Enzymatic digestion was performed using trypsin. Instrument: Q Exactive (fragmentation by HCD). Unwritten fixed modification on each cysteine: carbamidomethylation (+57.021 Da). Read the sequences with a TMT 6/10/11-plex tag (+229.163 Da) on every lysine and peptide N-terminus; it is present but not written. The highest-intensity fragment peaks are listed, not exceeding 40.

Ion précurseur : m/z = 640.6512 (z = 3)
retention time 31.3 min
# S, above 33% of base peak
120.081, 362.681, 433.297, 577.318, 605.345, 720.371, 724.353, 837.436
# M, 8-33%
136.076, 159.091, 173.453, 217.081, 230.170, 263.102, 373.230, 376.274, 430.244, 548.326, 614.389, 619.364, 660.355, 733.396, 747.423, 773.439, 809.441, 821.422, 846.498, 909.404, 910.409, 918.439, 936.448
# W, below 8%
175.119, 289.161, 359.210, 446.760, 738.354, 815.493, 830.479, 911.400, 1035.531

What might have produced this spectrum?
{"EAFM(ox)LFDTDGDGK": 0.99}

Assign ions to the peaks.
[(120.081, "Imm-F"), (217.081, "internal DT"), (230.170, "cleaved tag"), (263.102, "internal FD"), (359.210, "b1"), (376.274, "y1"), (430.244, "b2"), (433.297, "y2"), (548.326, "y3"), (577.318, "b3"), (605.345, "y4"), (660.355, "b4-CH4SO"), (720.371, "y5"), (724.353, "b4"), (773.439, "b5-CH4SO"), (809.441, "a5"), (821.422, "y6"), (837.436, "b5"), (918.439, "y7-H2O"), (936.448, "y7"), (1035.531, "b7-CH4SO")]